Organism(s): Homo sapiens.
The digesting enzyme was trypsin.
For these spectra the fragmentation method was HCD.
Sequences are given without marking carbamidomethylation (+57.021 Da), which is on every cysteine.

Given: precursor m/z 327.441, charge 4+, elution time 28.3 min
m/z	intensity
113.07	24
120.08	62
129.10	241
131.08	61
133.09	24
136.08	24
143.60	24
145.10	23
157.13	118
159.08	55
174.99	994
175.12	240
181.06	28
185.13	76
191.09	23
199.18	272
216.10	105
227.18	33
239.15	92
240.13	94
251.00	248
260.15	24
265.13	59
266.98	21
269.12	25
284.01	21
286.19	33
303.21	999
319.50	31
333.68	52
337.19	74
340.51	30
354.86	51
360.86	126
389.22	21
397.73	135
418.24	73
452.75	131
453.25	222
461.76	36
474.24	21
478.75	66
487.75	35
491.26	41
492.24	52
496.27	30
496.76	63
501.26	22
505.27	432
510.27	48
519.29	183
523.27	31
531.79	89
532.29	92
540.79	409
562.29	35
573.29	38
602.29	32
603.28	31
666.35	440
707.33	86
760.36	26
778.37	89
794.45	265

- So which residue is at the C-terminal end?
  That is arginine (R).

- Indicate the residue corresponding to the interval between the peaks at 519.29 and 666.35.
  The separation is 147.06, consistent with phenylalanine (F) at residue mass 147.07.

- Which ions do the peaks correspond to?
  Imm-F (120.08); AS-CO internal (131.08); y2-NH3++ (143.60); IA-CO internal (157.13); AS internal (159.08); y1 (175.12); IA internal (185.13); a2 (199.18); SQ internal (216.10); b2 (227.18); y4++ (260.15); y2-NH3 (286.19); y2 (303.21); y5++ (333.68); y8+++ (337.19); y9+++ (360.86); y6-NH3++ (389.22); y6++ (397.73); y3 (418.24); y7-H2O++ (452.75); y7-NH3++ (453.25); y7++ (461.76); SQKF internal (491.26); KFTD internal (492.24); y8-NH3++ (496.76); y8++ (505.27); y4 (519.29); y9-H2O++ (531.79); y9-H2O++ isotope (532.29); y9++ (540.79); y5 (666.35); y6 (794.45)

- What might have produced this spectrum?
  LIASQKFTDKR
Assignment confidence: very high
Alternatives: none in contention

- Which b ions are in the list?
  b2.

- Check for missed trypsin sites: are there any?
  2 missed, following K6 and K10.

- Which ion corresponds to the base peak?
  m/z 303.21 is due to y2, that is, the last 2 residues (KR), charge 1+.